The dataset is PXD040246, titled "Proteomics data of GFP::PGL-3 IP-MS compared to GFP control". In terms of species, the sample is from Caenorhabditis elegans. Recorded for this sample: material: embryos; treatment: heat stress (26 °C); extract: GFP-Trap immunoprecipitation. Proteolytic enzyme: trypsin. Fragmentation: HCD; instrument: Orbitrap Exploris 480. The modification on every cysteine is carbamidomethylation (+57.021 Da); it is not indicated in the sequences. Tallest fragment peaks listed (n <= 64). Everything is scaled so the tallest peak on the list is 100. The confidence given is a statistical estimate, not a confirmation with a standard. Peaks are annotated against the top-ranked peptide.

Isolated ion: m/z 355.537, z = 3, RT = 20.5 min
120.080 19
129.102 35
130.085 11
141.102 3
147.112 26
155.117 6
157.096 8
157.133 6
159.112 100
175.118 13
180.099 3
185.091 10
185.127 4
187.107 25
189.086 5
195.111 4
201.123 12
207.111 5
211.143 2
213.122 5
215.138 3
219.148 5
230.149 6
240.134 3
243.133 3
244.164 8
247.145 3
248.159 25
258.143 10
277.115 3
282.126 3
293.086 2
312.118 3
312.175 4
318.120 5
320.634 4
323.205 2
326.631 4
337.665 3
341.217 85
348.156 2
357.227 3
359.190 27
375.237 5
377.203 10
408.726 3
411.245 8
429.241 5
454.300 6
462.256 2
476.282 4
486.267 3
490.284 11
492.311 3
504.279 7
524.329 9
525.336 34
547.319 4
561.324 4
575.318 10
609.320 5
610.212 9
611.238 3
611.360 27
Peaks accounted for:
147.112: y1 +K
248.159: y2 +T
377.203: y3 +E
490.284: y4 +I
561.324: y5 +A
375.237: b3 +KVF
504.279: b4 +E
575.318: b5 +A
129.102: y1-H2O
130.085: y1-NH3
230.149: y2-H2O
359.190: y3-H2O
180.099: y3-H2O++
211.143: b2-NH3
357.227: b3-H2O
486.267: b4-H2O
476.282: a4
547.319: a5
348.156: int(FEA)
120.080: imm. F
Sequences that fit:
1. KVFEAIETK (0.99)
Elemental formula: C49H81N11O15 | Explained intensity: 32% | Cleavages seen: 6 of 8 | Precursor neutral mass: 1063.589 Da